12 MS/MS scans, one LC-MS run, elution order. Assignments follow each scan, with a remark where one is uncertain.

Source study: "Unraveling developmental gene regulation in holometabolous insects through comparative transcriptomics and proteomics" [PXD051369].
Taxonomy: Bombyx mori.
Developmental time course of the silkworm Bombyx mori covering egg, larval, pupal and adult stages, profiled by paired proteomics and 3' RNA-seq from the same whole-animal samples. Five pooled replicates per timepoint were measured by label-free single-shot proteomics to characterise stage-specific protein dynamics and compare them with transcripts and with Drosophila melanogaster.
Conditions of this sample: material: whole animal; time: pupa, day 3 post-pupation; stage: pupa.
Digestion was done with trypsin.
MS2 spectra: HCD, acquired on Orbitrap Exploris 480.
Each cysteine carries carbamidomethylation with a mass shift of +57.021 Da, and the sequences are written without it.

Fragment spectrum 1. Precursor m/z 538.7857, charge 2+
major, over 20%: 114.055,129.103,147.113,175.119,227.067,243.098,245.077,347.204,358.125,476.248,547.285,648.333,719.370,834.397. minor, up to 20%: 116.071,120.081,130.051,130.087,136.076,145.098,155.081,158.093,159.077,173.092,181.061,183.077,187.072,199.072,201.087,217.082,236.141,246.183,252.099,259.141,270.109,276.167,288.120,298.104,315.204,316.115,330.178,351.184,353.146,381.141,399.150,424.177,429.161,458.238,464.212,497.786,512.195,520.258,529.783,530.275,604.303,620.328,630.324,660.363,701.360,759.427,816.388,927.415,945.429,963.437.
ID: [Acetyl]-M[Oxidation]KVEEGVVK (weak, 40%)
What each peak is: 129.103 -> y1-H2O+, 130.087 -> y1-NH3+, 147.113 -> y1+, 246.183 -> y2+, 529.783 -> prec-H2O++, 530.275 -> prec-NH3++, 660.363 -> y6+, 759.427 -> y7+

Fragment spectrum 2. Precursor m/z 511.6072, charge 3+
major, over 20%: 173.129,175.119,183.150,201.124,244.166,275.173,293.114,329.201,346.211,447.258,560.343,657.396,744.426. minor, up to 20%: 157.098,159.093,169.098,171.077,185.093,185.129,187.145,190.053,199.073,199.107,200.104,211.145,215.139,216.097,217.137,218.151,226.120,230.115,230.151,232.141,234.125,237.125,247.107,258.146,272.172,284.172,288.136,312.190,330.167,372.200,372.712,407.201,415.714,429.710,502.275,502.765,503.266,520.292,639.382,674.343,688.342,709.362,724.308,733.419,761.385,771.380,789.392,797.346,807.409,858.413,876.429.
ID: KTWSQGTSPLTAGAK (very strong, 99%)
Modified residues: none | Molecular formula: C67H109N19O22 | Species: Bombyx mori | Stretches of unproven order: K1-T2, W3-S4, Q5-G6, A14-K15
What each peak is: 157.098 -> SP-CO internal, 159.093 -> immonium W, 183.150 -> PL-CO internal, 185.093 -> SP internal, 187.145 -> LT-CO internal, 200.104 -> b3-NH3++, 201.124 -> y2-NH3+, 211.145 -> PL internal, 215.139 -> LT internal, 216.097 -> SQ internal, 218.151 -> y2+, 230.115 -> TAG internal, 230.151 -> b2+, 258.146 -> y3-NH3+, 275.173 -> y3+, 288.136 -> TW internal, 329.201 -> y7++, 346.211 -> y4+, 429.710 -> b8-H2O++, 447.258 -> y5+, 503.266 -> b4+, 560.343 -> y6+, 639.382 -> y7-H2O+, 657.396 -> y7+, 688.342 -> b6+, 744.426 -> y8+, 771.380 -> b7-H2O+, 789.392 -> b7+, 858.413 -> b8-H2O+, 876.429 -> b8+

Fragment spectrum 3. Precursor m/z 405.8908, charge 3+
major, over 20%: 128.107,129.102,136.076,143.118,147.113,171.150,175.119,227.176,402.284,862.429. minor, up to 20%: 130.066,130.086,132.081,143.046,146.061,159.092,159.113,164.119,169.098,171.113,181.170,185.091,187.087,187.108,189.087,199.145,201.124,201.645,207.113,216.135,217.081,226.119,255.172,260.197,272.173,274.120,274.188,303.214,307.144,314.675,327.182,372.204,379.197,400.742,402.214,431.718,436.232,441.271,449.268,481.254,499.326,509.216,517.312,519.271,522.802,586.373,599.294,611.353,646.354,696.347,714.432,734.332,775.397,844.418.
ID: [Acetyl]-LVVSEEDVRK (strong, 85%)
Modified residues: acetylation on the N-terminus | Molecular formula: C52H90N14O19 | Species: Bombyx mori | Stretches of unproven order: L1-V2
What each peak is: 128.107 -> a1+, 129.102 -> y1-H2O+, 130.086 -> y1-NH3+, 147.113 -> y1+, 159.113 -> VS-CO internal, 169.098 -> VS-H2O internal, 171.150 -> VV-CO internal, 187.108 -> VS internal, 189.087 -> SE-CO internal, 199.145 -> VV internal, 201.645 -> y3++, 217.081 -> SE internal, 227.176 -> a2+, 255.172 -> b2+, 303.214 -> y2+, 314.675 -> y5-H2O++, 379.197 -> y6-H2O++, 402.284 -> y3+, 431.718 -> y7++, 441.271 -> b4+, 481.254 -> y8++, 517.312 -> y4+, 646.354 -> y5+, 775.397 -> y6+, 844.418 -> y7-H2O+, 862.429 -> y7+

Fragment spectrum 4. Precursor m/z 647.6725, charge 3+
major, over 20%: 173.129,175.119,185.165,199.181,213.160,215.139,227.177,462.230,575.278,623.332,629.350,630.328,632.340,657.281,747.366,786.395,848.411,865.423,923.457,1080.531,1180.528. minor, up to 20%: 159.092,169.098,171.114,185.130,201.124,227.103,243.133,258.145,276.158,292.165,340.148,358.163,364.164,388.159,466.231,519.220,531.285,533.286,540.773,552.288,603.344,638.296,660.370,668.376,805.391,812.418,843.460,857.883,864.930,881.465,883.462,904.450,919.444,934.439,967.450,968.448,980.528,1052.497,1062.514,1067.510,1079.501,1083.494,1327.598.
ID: VLELDYKPQVVHEN[Deamidated]EK (very weak, 35%)
What each peak is: 185.165 -> a2+, 213.160 -> b2+, 258.145 -> y2-H2O+, 276.158 -> y2+, 340.148 -> ELD-H2O internal, 358.163 -> ELD internal, 540.773 -> y9++, 657.281 -> y5+, 843.460 -> b7-H2O+, 864.930 -> y14++, 1062.514 -> y9-H2O+, 1080.531 -> y9+

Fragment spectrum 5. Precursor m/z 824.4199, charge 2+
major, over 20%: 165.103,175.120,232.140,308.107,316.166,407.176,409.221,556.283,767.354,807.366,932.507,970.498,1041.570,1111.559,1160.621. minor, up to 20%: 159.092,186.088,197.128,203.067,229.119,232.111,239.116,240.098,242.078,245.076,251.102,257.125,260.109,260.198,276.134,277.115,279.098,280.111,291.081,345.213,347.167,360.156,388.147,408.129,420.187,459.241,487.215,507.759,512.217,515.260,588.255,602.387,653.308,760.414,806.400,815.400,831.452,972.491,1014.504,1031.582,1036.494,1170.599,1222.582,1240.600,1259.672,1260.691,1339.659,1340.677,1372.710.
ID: QFTTSIPSATVPAN[Deamidated]GR (moderate, 75%)
What each peak is: 175.120 -> y1+, 232.140 -> y2+, 276.134 -> b2+, 347.167 -> y3+, 360.156 -> b3-NH3+, 515.260 -> y5+, 970.498 -> y10+, 1170.599 -> y12+, 1372.710 -> y14+

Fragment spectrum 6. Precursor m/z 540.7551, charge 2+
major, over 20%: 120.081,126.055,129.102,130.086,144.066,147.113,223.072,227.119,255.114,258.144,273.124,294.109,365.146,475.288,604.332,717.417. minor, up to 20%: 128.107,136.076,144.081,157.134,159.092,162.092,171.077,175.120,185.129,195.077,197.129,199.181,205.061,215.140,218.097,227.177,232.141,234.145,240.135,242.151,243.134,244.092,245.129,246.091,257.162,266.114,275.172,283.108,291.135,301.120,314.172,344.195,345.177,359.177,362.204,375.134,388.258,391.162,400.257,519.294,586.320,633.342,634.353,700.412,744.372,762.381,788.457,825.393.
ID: [Acetyl]-EFENMIQK (moderate, 80%)
What each peak is: 120.081 -> immonium F, 129.102 -> y1-H2O+, 130.086 -> y1-NH3+, 144.066 -> a1+, 147.113 -> y1+, 257.162 -> y2-H2O+, 258.144 -> y2-NH3+, 275.172 -> y2+, 291.135 -> a2+, 301.120 -> b2-H2O+, 359.177 -> NMI internal, 375.134 -> ENM internal, 388.258 -> y3+, 391.162 -> FEN internal, 519.294 -> y4+, 633.342 -> y5+, 744.372 -> y6-H2O+, 762.381 -> y6+

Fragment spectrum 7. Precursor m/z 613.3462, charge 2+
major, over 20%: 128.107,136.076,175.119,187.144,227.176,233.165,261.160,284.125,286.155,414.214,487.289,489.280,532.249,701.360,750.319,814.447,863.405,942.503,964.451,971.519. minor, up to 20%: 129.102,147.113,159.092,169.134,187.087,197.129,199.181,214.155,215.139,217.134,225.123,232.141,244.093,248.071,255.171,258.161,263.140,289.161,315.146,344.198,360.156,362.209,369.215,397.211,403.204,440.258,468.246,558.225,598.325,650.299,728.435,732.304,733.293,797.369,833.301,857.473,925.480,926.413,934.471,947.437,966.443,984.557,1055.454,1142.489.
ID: [Acetyl]-LVNELQPGSVK (moderate, 65%)
What each peak is: 128.107 -> a1+, 129.102 -> y1-H2O+, 147.113 -> y1+, 227.176 -> a2+, 255.171 -> b2+, 369.215 -> b3+, 487.289 -> y5+, 598.325 -> y6-NH3+, 728.435 -> y7+, 857.473 -> y8+, 971.519 -> y9+

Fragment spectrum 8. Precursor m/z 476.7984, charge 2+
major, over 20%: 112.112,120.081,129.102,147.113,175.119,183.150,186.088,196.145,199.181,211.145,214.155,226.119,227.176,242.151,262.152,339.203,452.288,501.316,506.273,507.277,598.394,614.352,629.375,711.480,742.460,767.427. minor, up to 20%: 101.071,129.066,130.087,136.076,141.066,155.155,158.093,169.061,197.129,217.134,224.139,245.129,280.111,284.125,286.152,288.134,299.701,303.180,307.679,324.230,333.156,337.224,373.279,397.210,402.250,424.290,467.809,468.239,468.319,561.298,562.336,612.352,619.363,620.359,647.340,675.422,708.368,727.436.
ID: [Delta:H(2)C(2)]-LALQVVQR (strong, 90%)
Modified residues: an acetaldehyde adduct on the N-terminus | Stretches of unproven order: L1-A2
What each peak is: 101.071 -> immonium Q, 112.112 -> a1+, 158.093 -> y1-NH3+, 175.119 -> y1+, 183.150 -> a2+, 211.145 -> b2+, 286.152 -> y2-NH3+, 303.180 -> y2+, 324.230 -> b3+, 402.250 -> y3+, 452.288 -> b4+, 501.316 -> y4+, 612.352 -> y5-NH3+, 629.375 -> y5+, 742.460 -> y6+

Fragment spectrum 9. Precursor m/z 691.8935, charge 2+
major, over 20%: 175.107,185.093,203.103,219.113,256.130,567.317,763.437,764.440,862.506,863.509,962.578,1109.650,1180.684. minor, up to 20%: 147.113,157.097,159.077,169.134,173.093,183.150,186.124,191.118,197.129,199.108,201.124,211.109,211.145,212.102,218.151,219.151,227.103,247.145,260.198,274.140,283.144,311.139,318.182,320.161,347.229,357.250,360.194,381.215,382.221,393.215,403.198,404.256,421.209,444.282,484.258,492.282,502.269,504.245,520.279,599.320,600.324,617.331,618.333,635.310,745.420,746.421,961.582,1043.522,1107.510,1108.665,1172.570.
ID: TTAFVVPVYGSLK with an M+1 precursor (very strong, 99%)
Modified residues: none | Molecular formula: C66H104N14O18 | Species: Bombyx mori | Stretches of unproven order: P7-V8
What each peak is: 147.113 -> y1+, 169.134 -> VP-CO internal, 173.093 -> TA internal, 175.107 -> a2+, 185.093 -> b2-H2O+, 191.118 -> AF-CO internal, 197.129 -> VP internal, 201.124 -> SL internal, 203.103 -> b2+, 219.113 -> AF internal, 219.151 -> FV-CO internal, 247.145 -> FV internal, 256.130 -> b3-H2O+, 260.198 -> y2+, 274.140 -> b3+, 318.182 -> AFV internal, 320.161 -> TAF internal, 347.229 -> y3+, 360.194 -> PVY internal, 382.221 -> y7++, 393.215 -> a4+, 403.198 -> b4-H2O+, 404.256 -> y4+, 421.209 -> b4+, 492.282 -> a5+, 502.269 -> b5-H2O+, 504.245 -> PVYGS internal, 520.279 -> b5+, 567.317 -> y5+, 617.331 -> PVYGSL internal, 618.333 -> PVYGSL internal M+1, 745.420 -> y7-H2O+, 746.421 -> y7-NH3+, 763.437 -> y7+, 764.440 -> y7+ M+1, 862.506 -> y8+, 863.509 -> y8+ M+1, 961.582 -> y9+, 962.578 -> y9+ M+1

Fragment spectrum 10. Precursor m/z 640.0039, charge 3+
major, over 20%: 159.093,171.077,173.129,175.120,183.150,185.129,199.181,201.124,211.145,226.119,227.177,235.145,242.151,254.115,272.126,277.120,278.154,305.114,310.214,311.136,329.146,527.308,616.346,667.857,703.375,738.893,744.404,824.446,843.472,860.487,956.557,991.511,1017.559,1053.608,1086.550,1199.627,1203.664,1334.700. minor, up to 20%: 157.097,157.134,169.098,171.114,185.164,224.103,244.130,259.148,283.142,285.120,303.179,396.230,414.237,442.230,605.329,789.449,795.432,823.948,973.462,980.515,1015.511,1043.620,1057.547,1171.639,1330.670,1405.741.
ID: [Delta:H(2)C(2)]-SGTGIAAMSVMRPELIMK (strong, 90%)
Modified residues: an acetaldehyde adduct on the N-terminus | Species: Bombyx mori | Stretches of unproven order: S1-G2, S9-V10, M11-I16, M17-K18
What each peak is: 171.077 -> b2+, 242.151 -> GIA internal, 244.130 -> a3+, 254.115 -> b3-H2O+, 272.126 -> b3+, 278.154 -> y2+, 311.136 -> b4-H2O+, 329.146 -> b4+, 414.237 -> a5+, 442.230 -> b5+, 616.346 -> y5-NH3+, 667.857 -> y11++, 703.375 -> y12++, 738.893 -> y13++, 795.432 -> y14++, 823.948 -> y15++, 824.446 -> y15++ M+1, 1017.559 -> y8+, 1203.664 -> y10+, 1334.700 -> y11+, 1405.741 -> y12+

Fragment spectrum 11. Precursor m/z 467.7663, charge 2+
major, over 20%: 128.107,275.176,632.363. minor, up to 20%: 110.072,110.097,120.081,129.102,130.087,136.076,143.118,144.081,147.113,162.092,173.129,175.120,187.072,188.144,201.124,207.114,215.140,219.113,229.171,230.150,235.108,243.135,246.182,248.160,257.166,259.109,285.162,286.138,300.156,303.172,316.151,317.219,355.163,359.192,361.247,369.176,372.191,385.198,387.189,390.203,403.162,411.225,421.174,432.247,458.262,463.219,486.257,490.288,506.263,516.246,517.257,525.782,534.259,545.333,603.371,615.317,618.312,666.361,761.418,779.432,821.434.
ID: [Acetyl]-LFSIDAVK (moderate, 80%)
What each peak is: 120.081 -> immonium F, 128.107 -> a1+, 129.102 -> y1-H2O+, 130.087 -> y1-NH3+, 147.113 -> y1+, 173.129 -> SI-CO internal, 187.072 -> DA internal, 201.124 -> SI internal, 207.114 -> FS-CO internal, 235.108 -> FS internal, 246.182 -> y2+, 275.176 -> a2+, 285.162 -> b2-H2O+, 286.138 -> DAV internal, 300.156 -> IDA internal, 303.172 -> b2+, 316.151 -> SID internal, 317.219 -> y3+, 372.191 -> b3-H2O+, 387.189 -> SIDA internal, 390.203 -> b3+, 432.247 -> y4+, 463.219 -> FSID internal, 545.333 -> y5+, 618.312 -> b5+, 632.363 -> y6+, 761.418 -> y7-H2O+, 779.432 -> y7+

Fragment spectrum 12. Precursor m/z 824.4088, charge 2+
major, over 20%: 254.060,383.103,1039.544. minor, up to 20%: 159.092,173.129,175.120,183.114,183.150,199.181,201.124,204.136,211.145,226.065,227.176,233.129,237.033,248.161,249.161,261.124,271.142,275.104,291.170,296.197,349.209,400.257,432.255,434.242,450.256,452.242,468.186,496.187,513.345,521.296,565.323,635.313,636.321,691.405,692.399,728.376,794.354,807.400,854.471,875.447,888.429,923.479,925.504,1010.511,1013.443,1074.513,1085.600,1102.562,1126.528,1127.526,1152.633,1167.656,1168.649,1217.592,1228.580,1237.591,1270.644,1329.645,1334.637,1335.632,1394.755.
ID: not identified